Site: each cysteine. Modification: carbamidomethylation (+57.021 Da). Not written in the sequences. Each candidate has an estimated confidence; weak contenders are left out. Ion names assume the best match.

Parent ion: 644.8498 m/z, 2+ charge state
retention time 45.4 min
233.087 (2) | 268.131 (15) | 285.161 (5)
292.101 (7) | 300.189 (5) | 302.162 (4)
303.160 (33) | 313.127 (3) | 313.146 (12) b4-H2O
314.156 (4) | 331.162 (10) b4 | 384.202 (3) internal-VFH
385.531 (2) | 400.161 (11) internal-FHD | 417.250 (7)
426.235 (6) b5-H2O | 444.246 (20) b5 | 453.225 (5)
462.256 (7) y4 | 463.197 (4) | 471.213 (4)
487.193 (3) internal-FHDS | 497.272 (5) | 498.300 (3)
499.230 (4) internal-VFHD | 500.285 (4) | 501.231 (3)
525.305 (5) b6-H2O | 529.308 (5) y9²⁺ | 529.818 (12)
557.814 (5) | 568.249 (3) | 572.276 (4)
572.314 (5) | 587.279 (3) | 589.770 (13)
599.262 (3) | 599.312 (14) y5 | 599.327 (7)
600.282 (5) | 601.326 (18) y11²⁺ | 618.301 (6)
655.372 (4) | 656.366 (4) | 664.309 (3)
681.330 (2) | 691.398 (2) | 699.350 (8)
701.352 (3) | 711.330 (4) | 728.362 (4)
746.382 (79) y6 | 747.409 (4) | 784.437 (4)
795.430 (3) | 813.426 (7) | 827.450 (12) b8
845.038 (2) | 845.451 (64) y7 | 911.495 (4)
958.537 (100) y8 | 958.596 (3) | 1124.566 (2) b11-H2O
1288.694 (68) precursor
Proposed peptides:
1. SGSVIVFHDSIK | 0.99
Modified residues: none
Chemical formula: C58H93N15O18
Theoretical neutral mass: 1287.6823 Da
Precursor mass error: +2.1 ppm
Cleavages seen: 7 of 11
Measured neutral mass: 1287.685 Da
Residues the ladder does not order: G2-S3, D9-K12

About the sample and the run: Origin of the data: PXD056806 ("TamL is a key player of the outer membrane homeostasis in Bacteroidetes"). The biological source of the sample is Flavobacterium johnsoniae. Proteolysis was carried out with trypsin. Instrument for these spectra: timsTOF Pro.